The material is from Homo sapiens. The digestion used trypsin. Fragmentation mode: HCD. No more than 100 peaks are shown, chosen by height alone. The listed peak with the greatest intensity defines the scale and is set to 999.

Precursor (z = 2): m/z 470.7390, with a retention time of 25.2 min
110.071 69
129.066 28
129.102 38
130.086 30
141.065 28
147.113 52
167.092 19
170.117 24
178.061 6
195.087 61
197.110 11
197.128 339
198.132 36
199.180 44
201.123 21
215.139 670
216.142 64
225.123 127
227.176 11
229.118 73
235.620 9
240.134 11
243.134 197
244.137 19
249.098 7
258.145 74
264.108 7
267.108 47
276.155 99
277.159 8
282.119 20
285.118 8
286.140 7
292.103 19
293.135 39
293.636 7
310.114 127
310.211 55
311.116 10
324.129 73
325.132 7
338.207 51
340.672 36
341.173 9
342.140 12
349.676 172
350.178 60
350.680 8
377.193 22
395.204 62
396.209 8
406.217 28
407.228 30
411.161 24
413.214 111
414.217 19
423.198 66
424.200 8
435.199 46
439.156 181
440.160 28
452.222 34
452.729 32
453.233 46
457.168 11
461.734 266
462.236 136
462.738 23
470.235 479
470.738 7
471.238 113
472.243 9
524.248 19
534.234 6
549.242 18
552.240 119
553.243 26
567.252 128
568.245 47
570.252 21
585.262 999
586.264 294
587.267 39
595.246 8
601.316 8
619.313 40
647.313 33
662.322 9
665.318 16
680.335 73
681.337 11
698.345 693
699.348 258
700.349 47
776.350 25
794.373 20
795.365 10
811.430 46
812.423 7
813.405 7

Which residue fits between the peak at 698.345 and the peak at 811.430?
A residue mass of 113.084, that of leucine or isoleucine (L/I), matches the observed gap of 113.085.

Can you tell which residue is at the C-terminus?
Lysine [K].

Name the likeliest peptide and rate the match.
ELIDGHEK - 99%

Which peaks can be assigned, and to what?
imm(H) (110.07), y1-H2O (129.10), y1-NH3 (130.09), y1 (147.11), int GH-CO (167.09), int GH (195.09), int LI-CO (199.18), int ID-CO (201.12), a2 (215.14), a2 iso1 (216.14), b2-H2O (225.12), int LI (227.18), int ID (229.12), y4(2+) (235.62), b2 (243.13), b2 iso1 (244.14), int HE-H2O (249.10), y2-H2O (258.15), int HE (267.11), y2 (276.16), y2 iso1 (277.16), int IDG (286.14), y5(2+) (293.14), y5(2+) iso1 (293.64), int DGH (310.11), int DGH iso1 (311.12), int GHE (324.13), int GHE iso1 (325.13), b3-H2O (338.21), y6-H2O(2+) (340.67), y6-H2O(2+) iso1 (341.17), y6(2+) (349.68), y6(2+) iso1 (350.18), y6(2+) iso2 (350.68), y3-H2O (395.20), y3-H2O iso1 (396.21), y7(2+) (406.22), y3 (413.21), y3 iso1 (414.22), int IDGH (423.20), int IDGH iso1 (424.20), int DGHE (439.16), int DGHE iso1 (440.16), y4-H2O (452.22), b4-H2O (453.23), parent-H2O(2+) (461.73), parent-H2O(2+) iso1 (462.24), parent-H2O(2+) iso2 (462.74), parent(2+) (470.74), y5-H2O (567.25), y5 (585.26), y5 iso1 (586.26), y5 iso2 (587.27), b6-H2O (647.31), b6 (665.32), y6-H2O (680.34), y6-H2O iso1 (681.34), y6 (698.35), y6 iso1 (699.35), y6 iso2 (700.35), b7-H2O (776.35), b7 (794.37), y7 (811.43)

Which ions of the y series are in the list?
y1, y2, y3, y4, y5, y6 and y7.

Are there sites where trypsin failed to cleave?
No missed sites.

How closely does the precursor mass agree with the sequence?
The error is -2.9 ppm relative to the theoretical m/z of 470.7404.